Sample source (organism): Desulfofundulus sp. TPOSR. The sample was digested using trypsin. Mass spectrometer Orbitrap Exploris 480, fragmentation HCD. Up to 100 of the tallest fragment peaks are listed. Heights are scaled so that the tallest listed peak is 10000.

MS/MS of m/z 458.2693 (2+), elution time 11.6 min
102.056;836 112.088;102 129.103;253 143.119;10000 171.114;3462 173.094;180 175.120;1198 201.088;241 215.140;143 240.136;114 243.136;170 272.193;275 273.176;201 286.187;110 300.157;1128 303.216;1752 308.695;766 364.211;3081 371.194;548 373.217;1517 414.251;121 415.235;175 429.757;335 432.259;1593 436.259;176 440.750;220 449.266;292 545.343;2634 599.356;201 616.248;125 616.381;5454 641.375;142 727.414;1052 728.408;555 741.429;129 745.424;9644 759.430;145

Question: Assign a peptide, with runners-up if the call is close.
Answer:
1. GIEAIEKR (secure, 99%)

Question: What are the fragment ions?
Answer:
143.119 a2
745.424 y6
616.381 y5
171.114 b2
364.211 y6-H2O 2+
545.343 y4
303.216 y2
432.259 y3
373.217 y6 2+
175.120 y1
300.157 b3
727.414 y6-H2O
102.056 E immonium
308.695 y5 2+
371.194 b4
429.757 y7 2+
449.266 parent-H2O 2+
201.088 int(EA)
273.176 y4 2+
599.356 y5-NH3
173.094 int(EA-CO)
415.235 y3-NH3
243.136 int(IE)
215.140 int(IE-CO)
414.251 y3-H2O
286.187 y2-NH3
112.088 R-NH3 immonium

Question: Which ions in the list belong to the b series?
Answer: b2, b3 and b4.

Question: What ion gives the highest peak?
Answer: What appears at m/z 143.119 is a2, namely the first 2 residues (GI), charge 1+, minus CO.

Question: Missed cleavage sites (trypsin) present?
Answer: Total missed: 1 (after K7).

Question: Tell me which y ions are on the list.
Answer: y1, y2, y3, y4, y5, y6 and y7.